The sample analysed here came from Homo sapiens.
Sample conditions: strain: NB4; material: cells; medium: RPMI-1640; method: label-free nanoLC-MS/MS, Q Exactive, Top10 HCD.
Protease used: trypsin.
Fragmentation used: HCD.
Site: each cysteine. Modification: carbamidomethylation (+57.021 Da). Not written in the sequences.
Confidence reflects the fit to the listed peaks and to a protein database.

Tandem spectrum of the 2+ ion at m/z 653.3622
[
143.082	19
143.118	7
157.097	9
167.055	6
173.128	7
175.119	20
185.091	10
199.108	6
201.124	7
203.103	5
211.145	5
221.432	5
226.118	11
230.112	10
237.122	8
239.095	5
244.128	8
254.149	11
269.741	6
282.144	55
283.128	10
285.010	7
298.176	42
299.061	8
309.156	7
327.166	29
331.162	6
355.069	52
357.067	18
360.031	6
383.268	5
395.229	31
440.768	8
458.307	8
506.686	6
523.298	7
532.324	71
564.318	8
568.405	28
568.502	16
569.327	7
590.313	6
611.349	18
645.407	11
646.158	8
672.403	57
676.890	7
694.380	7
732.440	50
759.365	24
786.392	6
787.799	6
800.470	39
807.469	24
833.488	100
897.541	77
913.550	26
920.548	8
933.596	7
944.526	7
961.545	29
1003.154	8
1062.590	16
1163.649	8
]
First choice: [Carbamyl]-VTTQTSLPLFR [0.99]
Mods: carbamylation on the N-terminus
Theoretical neutral mass: 1304.7089 Da
Error: +0.8 ppm
Species: Homo sapiens
Observed mass: 1304.710 Da
Peak labels: 175.119 y1 +R, 532.324 y4 +PLF, 645.407 y5 +L, 732.440 y6 +S, 833.488 y7 +T, 961.545 y8 +Q, 1062.590 y9 +T, 1163.649 y10 +T, 143.082 b1 +[Carbamyl]-V, 244.128 b2 +T, 944.526 y8-NH3, 226.118 b2-H2O, 327.166 b3-H2O, 298.176 int. SLP, 331.162 int. TTQ